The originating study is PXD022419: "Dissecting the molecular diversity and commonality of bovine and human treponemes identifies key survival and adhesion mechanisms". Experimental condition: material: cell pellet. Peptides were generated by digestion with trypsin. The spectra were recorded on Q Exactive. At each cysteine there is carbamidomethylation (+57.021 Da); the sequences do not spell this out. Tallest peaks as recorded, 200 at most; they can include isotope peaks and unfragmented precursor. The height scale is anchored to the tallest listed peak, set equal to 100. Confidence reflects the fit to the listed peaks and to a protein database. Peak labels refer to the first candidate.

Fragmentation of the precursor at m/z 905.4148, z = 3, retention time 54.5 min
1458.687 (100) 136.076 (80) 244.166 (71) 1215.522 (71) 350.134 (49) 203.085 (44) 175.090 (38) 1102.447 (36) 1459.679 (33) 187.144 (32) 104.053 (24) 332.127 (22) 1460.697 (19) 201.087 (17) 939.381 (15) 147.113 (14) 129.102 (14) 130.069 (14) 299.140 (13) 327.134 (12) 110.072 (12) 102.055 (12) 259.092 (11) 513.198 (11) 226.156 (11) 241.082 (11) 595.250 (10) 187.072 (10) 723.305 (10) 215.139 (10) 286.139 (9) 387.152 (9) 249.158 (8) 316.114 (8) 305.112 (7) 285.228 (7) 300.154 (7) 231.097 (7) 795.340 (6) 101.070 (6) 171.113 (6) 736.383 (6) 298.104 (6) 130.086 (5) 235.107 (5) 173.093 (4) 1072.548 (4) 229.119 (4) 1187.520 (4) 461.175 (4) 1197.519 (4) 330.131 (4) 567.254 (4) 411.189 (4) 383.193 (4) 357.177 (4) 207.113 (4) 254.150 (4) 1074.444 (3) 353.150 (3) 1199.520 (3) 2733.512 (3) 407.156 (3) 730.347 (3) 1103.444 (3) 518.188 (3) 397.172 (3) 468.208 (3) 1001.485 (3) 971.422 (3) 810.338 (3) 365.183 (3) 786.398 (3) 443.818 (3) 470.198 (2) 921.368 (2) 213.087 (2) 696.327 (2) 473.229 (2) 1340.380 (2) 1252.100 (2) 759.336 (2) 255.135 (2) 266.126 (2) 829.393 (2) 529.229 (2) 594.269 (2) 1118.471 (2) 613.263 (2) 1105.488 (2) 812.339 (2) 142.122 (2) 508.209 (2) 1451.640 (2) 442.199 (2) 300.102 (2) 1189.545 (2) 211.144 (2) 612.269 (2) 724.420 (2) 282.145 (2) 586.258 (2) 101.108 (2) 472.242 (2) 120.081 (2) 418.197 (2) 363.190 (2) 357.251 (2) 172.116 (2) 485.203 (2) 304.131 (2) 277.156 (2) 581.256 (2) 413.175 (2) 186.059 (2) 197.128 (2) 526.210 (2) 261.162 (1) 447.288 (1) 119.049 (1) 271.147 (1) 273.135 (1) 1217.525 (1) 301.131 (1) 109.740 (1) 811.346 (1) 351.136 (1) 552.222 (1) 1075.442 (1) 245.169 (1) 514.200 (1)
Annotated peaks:
147.113 y1 +K
244.166 y2 +P
357.251 y3 +L
736.383 y6 +SEY
1001.485 y8 +HQ
1072.548 y9 +A
1458.687 y13
786.398 y14 2+ +I
203.085 b2 +MA
332.127 b3 +E
461.175 b4 +E
518.188 b5 +G
129.102 y1-H2O
130.086 y1-NH3
226.156 y2-H2O
613.263 b6-H2O
175.090 a2
304.131 a3
171.113 int GI
173.093 int AE-CO
187.072 int EG
201.087 int AE
207.113 int AY-CO
211.144 int IP
229.119 int ID
231.097 int EE-CO
235.107 int AY
241.082 int EE-H2O
249.158 int YI-CO
259.092 int EE
266.126 int HQ
277.156 int YI
282.145 int EGI-H2O
286.139 int GID
298.104 int EEG-H2O
299.140 int YY-CO
300.154 int EGI
316.114 int EEG
327.134 int YY
330.131 int AEE
350.134 int DAY
357.177 int GIDA
387.152 int AEEG
513.198 int DAYY
595.250 int PSSDAH
101.070 immonium Q
101.108 immonium K
102.055 immonium E
104.053 immonium M
110.072 immonium H
136.076 immonium Y
172.116 int GI 13C
245.169 y2 13C
351.136 int DAY 13C
514.200 int DAYY 13C
1459.679 y13 13C
Assignment: MAEEGIDAYYIPSSDAHQSEYLPK
Probability correct: 90%
Other candidates: none
Molecular formula: C120H176N28O42S
Theoretical neutral mass: 2713.2218 Da
Explained intensity: 67%
From protein: Aminopeptidase P family protein (FUT82_13130, A0A0B7GR24)
Residues: 14-37
Observed mass: 2713.223 Da
Order not shown by the fragments: M1-A2, I6-Y10, P12-D15, H17-Q18, S19-Y21